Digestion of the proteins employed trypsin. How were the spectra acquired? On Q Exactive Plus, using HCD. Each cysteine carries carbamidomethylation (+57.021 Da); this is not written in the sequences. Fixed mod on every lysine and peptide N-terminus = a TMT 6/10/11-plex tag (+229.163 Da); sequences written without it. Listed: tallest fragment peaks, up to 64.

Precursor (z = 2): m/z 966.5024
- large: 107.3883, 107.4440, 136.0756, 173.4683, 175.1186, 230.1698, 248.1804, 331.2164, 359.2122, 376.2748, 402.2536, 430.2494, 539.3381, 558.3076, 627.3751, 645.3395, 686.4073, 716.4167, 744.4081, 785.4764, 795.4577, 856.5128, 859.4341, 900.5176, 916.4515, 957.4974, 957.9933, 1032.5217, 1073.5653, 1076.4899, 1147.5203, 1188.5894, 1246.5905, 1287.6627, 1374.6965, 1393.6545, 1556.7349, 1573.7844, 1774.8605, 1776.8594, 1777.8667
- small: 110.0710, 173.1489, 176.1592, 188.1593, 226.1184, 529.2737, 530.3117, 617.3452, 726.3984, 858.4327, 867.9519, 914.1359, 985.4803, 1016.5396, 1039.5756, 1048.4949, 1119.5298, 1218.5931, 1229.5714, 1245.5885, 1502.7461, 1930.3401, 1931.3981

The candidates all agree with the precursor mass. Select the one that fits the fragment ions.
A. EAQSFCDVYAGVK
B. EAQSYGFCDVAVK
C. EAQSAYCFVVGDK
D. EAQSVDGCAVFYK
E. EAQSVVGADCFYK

EAQSVDGCAVFYK, labeled D.

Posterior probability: 99%
Annotation:
376.2748	y1
539.3381	y2
686.4073	y3
785.4764	y4
856.5128	y5
1016.5396	y6
1073.5653	y7
1188.5894	y8
1287.6627	y9
1374.6965	y10
1502.7461	y11
1573.7844	y12
359.2122	b1
430.2494	b2
558.3076	b3
645.3395	b4
744.4081	b5
859.4341	b6
916.4515	b7
1076.4899	b8
1147.5203	b9
1246.5905	b10
1393.6545	b11
1556.7349	b12
726.3984	b5-H2O
1229.5714	b10-NH3
331.2164	a1
402.2536	a2
530.3117	a3
617.3452	a4
716.4167	a5
1048.4949	a8
1119.5298	a9
1218.5931	a10
957.4974	precursor-H2O 2+
957.9933	precursor-NH3 2+
136.0756	Y immonium
230.1698	cleaved tag